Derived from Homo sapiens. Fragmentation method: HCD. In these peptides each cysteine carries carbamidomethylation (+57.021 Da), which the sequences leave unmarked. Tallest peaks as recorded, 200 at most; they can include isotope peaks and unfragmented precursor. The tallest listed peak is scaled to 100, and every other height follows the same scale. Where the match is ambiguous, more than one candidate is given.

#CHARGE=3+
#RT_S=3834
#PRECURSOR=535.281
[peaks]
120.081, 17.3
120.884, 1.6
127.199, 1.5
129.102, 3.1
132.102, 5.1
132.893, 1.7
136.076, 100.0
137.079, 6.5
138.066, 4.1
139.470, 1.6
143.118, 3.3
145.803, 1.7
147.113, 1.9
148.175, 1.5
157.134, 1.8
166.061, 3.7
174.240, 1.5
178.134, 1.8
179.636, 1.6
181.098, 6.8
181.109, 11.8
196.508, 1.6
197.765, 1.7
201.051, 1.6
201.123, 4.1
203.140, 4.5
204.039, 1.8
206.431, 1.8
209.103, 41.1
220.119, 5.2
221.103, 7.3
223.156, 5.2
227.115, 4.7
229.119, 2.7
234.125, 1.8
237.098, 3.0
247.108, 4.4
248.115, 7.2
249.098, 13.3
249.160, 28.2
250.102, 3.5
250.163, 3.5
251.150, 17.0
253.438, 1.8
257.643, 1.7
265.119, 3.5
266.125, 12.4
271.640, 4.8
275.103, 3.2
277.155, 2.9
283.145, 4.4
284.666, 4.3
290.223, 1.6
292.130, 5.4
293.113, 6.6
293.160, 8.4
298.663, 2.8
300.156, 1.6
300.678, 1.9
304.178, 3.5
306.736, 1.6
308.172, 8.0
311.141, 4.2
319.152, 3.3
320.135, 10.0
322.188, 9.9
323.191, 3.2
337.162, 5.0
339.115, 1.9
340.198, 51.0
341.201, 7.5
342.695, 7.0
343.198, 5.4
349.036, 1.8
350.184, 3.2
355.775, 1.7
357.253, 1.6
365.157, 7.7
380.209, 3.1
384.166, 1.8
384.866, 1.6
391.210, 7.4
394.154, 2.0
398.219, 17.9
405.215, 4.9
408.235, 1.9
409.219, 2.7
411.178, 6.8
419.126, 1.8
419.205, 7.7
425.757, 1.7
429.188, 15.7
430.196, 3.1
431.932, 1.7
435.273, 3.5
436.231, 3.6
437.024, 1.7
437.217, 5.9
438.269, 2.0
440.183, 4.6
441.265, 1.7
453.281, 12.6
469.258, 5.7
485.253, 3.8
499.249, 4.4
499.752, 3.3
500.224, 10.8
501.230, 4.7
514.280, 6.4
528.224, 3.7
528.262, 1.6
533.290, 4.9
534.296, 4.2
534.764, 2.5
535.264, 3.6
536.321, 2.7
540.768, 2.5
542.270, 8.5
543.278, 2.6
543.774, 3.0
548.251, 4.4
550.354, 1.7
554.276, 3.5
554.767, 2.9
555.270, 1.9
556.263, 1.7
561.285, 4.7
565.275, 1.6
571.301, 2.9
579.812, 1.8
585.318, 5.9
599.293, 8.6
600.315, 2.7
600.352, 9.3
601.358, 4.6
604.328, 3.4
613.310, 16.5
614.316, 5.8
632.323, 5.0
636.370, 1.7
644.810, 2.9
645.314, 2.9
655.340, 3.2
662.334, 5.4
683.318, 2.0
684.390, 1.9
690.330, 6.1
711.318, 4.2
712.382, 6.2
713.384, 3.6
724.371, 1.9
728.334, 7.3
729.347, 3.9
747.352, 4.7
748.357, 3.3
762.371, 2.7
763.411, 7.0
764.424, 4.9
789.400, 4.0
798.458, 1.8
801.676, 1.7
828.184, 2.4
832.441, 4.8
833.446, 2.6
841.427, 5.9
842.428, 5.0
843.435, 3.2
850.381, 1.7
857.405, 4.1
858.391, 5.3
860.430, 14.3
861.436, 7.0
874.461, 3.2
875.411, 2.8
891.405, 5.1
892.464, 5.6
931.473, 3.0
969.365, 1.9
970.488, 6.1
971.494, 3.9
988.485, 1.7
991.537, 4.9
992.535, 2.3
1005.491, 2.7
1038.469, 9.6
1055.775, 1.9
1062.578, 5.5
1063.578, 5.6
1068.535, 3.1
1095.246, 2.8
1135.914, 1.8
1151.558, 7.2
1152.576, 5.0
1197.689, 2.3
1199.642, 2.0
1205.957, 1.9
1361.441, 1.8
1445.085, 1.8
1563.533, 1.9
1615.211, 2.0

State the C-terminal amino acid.
Leucine or isoleucine (L/I)

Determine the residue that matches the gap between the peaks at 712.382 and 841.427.
With a residue mass of 129.043, glutamate (E) matches the gap of 129.045.

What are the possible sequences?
{"LYQHAVEYFLHAI": "99%"}

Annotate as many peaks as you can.
120.081 [F immonium]; 132.102 [y1]; 136.076 [Y immonium]; 137.079 [Y immonium+i]; 203.140 [y2]; 249.160 [a2]; 250.163 [a2+i]; 271.640 [b4²⁺]; 277.155 [b2]; 300.156 [int(AVE)]; 300.678 [y5²⁺]; 308.172 [int(HAV)]; 322.188 [y3-H2O]; 323.191 [y3-H2O+i]; 337.162 [int(QHA)]; 340.198 [y3]; 341.201 [y3+i]; 398.219 [int(FLH)]; 405.215 [b3]; 429.188 [int(YQH)]; 430.196 [int(YQH)+i]; 435.273 [y4-H2O]; 436.231 [int(QHAV)]; 437.217 [int(HAVE)]; 440.183 [int(EYF)]; 453.281 [y4]; 469.258 [int(FLHA)]; 500.224 [int(YQHA)]; 501.230 [int(YQHA)+i]; 514.280 [a4]; 542.270 [b4]; 543.278 [b4+i]; 561.285 [int(YFLH)]; 585.318 [a5]; 600.315 [y10²⁺]; 600.352 [y5]; 601.358 [y5+i]; 613.310 [b5]; 614.316 [b5+i]; 655.340 [y11-H2O²⁺]; 712.382 [b6]; 713.384 [b6+i]; 763.411 [y6]; 841.427 [b7]; 842.428 [b7+i]; 843.435 [b7+2i]; 874.461 [y7-H2O]; 892.464 [y7]; 991.537 [y8]; 992.535 [y8+i]; 1062.578 [y9]; 1063.578 [y9+i]; 1151.558 [b9]; 1199.642 [y10]

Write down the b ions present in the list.
b2, b3, b4, b5, b6, b7 and b9.

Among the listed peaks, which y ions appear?
y1, y2, y3, y4, y5, y6, y7, y8, y9 and y10.

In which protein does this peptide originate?
Vacuolar protein sorting-associated protein 4A (VPS4A, Q9UN37), residues 31 to 43.